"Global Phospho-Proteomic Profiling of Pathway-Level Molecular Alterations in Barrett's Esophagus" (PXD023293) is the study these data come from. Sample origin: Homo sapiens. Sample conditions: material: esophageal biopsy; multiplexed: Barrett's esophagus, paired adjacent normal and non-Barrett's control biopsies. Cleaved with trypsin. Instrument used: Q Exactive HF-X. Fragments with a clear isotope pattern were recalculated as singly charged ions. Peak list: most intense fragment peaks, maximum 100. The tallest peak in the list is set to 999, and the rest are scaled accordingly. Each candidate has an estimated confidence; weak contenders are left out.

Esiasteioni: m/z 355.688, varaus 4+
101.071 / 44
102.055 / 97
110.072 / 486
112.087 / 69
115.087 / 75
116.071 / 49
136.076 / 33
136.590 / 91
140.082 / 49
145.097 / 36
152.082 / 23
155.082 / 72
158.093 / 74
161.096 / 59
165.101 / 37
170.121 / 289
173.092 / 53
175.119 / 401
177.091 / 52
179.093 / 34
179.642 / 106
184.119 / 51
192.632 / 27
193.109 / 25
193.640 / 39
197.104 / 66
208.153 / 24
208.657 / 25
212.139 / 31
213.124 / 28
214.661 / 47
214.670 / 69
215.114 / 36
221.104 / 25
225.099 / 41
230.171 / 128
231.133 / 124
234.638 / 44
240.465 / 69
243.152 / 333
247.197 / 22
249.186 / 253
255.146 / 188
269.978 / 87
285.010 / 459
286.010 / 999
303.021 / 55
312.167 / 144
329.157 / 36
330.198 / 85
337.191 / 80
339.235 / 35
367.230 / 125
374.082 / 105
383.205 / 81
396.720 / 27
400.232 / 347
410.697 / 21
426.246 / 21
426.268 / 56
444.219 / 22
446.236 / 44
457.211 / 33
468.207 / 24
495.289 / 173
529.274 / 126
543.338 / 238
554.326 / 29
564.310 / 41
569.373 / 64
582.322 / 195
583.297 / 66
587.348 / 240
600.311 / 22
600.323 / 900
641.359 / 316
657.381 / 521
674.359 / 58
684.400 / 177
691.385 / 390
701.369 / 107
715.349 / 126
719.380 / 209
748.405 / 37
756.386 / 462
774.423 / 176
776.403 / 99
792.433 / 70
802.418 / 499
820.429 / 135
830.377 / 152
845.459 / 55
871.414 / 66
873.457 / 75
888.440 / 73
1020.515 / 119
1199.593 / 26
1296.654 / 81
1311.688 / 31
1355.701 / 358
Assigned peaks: {"immonium Q": 101.07, "immonium E": 102.06, "immonium H": 110.07, "immonium R-NH3": 112.09, "y2^2+": 136.59, "y1-NH3": 158.09, "y3^2+": 165.10, "y1": 175.12, "b1^2+": 184.12, "intact tag": 230.17, "b4^3+": 240.47, "y2-NH3": 255.15, "y3-NH3": 312.17, "a1": 339.24, "b1": 367.23, "y4-NH3": 383.21, "y4": 400.23, "b6^2+": 446.24, "b2": 495.29, "y5": 529.27, "a3": 554.33, "b3-H2O": 564.31, "b3": 582.32, "y6": 600.31, "a4": 691.39, "b4": 719.38, "a5": 792.43, "b5-H2O": 802.42, "b5": 820.43, "b6-H2O": 873.46, "b7": 1020.52}
Possible identities:
1. [TMT6plex]-HQSHTAEAGPR (firm, 99%)
Modifications: a TMT 6/10/11-plex tag on the N-terminus
Explained intensity: 35%
Backbone bonds with an ion: 10 of 10
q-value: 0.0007
Source protein: Pericentrin (PCNT, O95613)
Position in protein: 2202-2212
Taxon: Homo sapiens
Observed mass: 1418.723 Da